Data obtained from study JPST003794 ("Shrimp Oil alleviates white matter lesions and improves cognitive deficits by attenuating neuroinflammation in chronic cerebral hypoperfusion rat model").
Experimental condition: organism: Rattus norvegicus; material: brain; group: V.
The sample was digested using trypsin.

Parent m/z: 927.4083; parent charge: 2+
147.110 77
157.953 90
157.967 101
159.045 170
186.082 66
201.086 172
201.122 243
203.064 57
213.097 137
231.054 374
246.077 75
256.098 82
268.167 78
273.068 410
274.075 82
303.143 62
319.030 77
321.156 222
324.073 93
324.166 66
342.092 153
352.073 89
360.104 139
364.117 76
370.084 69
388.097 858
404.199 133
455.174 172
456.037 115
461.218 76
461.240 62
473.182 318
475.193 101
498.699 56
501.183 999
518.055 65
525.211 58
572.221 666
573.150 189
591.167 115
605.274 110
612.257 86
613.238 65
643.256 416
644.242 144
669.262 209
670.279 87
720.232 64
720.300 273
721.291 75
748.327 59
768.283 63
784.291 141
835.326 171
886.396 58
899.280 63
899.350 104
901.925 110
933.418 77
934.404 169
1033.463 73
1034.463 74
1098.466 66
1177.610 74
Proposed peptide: DDELTALVVDNGSGM[+15.9949]C[+71.0371]K
Confidence: 0.90
Neutral mass: 1852.802 Da
Annotation: 147.110 [y1], 203.064 [a2], 231.054 [b2], 303.143 [y2-H2O], 321.156 [y2], 342.092 [b3-H2O], 360.104 [b3], 455.174 [b4-H2O], 461.218 [y4-CH4SO], 473.182 [b4], 525.211 [y4], 605.274 [y11++], 612.257 [y5], 669.262 [y6]